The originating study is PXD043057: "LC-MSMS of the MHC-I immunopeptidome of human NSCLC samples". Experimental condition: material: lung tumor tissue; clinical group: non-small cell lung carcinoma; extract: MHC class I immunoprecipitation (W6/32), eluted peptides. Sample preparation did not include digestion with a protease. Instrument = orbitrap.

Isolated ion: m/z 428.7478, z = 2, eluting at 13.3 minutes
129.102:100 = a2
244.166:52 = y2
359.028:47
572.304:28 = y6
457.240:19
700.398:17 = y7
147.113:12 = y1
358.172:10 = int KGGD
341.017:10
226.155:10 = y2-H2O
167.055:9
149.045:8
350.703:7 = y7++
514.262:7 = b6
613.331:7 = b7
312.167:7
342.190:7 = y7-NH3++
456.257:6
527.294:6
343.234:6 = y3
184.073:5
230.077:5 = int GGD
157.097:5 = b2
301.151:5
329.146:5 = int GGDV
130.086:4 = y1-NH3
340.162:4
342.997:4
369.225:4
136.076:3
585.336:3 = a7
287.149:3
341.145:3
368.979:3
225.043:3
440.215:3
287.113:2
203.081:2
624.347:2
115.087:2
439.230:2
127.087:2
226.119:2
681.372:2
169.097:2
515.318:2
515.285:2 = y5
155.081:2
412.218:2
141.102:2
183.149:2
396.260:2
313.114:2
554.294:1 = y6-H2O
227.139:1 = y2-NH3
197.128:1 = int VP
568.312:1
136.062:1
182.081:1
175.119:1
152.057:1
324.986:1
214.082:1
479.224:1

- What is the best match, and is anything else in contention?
  1) GVKGGDVPK (0.98)

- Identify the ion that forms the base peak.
  At m/z 129.102 the ion is a2, which denotes the first 2 residues (GV), charge 1+, minus CO.

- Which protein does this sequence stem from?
  CapZ-interacting protein (RCSD1, Q6JBY9), residues 355 to 363.

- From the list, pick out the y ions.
  y1, y2, y3, y5, y6 and y7.